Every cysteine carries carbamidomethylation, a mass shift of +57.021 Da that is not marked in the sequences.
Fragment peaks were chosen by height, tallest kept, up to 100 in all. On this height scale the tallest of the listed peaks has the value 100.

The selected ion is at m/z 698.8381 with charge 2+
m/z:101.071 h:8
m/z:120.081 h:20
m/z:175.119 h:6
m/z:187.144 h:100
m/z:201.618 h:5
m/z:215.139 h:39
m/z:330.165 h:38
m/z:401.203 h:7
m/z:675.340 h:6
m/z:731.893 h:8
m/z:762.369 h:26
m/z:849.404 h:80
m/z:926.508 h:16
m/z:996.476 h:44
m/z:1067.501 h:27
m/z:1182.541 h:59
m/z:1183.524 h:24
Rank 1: TLDAFSSEK(+114.04)ER, 99%
Elemental formula: C58H93N17O23 | Theoretical neutral mass: 1395.6630 Da | Intensity explained: 88% | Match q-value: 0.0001 | Order not fixed by the main ion series: T1-L2, E8-E10
Ion assignments: 175.119 (y(1)); 675.340 (y(4)); 762.369 (y(5)); 849.404 (y(6)); 996.476 (y(7)); 1067.501 (y(8)); 1182.541 (y(9)); 215.139 (b(2)); 330.165 (b(3)); 401.203 (b(4)); 187.144 (a(2)); 120.081 (imm(F))

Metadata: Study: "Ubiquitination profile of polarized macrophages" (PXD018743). The sample was prepared from Mus musculus. The sample: material: macrophages; treatment: vehicle (PBS); extract: K-ε-GG ubiquitin remnant peptide enrichment. Protease for the digest: trypsin. Spectra from Q Exactive, fragmentation method HCD.